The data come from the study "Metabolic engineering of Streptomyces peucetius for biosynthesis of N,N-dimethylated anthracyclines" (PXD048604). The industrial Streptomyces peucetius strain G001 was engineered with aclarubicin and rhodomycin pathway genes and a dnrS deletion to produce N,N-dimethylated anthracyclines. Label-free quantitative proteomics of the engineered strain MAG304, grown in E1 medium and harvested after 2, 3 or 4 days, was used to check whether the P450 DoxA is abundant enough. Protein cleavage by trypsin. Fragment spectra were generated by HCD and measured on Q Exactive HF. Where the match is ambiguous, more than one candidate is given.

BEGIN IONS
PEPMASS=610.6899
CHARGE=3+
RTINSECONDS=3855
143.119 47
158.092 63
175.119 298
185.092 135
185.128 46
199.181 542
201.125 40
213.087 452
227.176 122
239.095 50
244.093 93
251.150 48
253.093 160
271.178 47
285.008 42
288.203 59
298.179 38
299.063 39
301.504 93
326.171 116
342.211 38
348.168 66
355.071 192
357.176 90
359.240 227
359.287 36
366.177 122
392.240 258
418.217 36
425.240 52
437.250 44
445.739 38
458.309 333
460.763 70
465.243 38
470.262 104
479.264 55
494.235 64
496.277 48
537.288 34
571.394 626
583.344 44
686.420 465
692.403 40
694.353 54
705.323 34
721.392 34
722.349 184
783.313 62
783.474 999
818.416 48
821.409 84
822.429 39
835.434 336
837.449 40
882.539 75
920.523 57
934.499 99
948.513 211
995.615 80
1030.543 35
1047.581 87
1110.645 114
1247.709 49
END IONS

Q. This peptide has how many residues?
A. 16 residues.

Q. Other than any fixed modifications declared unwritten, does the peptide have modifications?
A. The answer is no.

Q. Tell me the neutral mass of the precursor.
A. M = (m/z − 1.00728) × 3 = 1829.048 Da.

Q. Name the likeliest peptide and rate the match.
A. LINELHDLVPDIVAIR
Probability correct: 99%
Alternative assignments: -

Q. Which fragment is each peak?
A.
158.09	y1-NH3
175.12	y1
185.09	internal PD-CO
185.13	internal AI
199.18	a2
213.09	internal PD
227.18	b2
244.09	internal NE
251.15	internal LH
253.09	internal HD
271.18	y2-NH3
288.20	y2
326.17	internal PDI
342.21	y3-NH3
357.18	internal INE
359.24	y3
366.18	internal LHD
392.24	y7++
418.22	b7++
425.24	internal DLVP
458.31	y4
465.24	internal HDLV
470.26	b4
479.26	internal LHDL
494.24	internal NELH
496.28	internal PDIVA
571.39	y5
583.34	b5
686.42	y6
783.47	y7
835.43	b7
882.54	y8
920.52	a8
948.51	b8
995.62	y9
1047.58	b9
1110.65	y10
1247.71	y11

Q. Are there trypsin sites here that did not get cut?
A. No, none.

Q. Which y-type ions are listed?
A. y1, y2, y3, y4, y5, y6, y7, y8, y9, y10 and y11.